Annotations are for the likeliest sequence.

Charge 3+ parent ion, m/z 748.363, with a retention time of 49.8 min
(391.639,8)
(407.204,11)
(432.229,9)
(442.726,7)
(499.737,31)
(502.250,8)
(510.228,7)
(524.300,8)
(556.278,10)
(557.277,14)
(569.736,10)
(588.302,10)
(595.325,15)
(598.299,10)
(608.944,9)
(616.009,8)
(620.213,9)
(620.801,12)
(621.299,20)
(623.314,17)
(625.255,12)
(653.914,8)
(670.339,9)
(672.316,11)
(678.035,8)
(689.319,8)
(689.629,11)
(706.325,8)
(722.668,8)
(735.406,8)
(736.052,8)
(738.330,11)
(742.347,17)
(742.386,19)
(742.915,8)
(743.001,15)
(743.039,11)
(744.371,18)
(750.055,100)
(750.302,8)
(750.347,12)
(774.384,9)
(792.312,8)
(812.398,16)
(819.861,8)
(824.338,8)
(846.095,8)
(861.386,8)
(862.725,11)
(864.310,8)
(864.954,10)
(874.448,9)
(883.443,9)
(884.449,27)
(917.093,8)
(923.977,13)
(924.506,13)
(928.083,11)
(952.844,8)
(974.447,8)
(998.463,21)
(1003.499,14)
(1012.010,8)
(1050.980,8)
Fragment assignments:
y5	595.33
y6 +F	742.39
y8 +FN	1003.50
y8 2+	502.25
y10 2+ +IE	623.31
b5	556.28
b6 +N	670.34
b8 +AA	812.40
b9 +A	883.44
b10 +D	998.46
b10 2+	499.74
b12 2+ +IE	620.80
y11-NH3 2+	672.32
b14-H2O 2+	742.35
Match: LAHYANAAADIEFNFPFGFK
Conf.: 0.90
Elemental formula: C108H147N25O28 | Monoisotopic mass: 2242.0847 Da | Explained intensity: 26% | Bond coverage: 8 of 19 | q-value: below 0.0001 | Neutral mass: 2242.067 Da | Residues the ladder does not order: L1-A5, I11-E12, F13-N14, P16-K20

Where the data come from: In terms of species, the sample is from Flavobacterium sp. F52. Conditions of this sample: strain: DSM2064 (UW101); material: whole cells; medium: minimal A medium with xyloglucan. Proteins were subjected to digestion with trypsin. The peptides were measured on Orbitrap Fusion.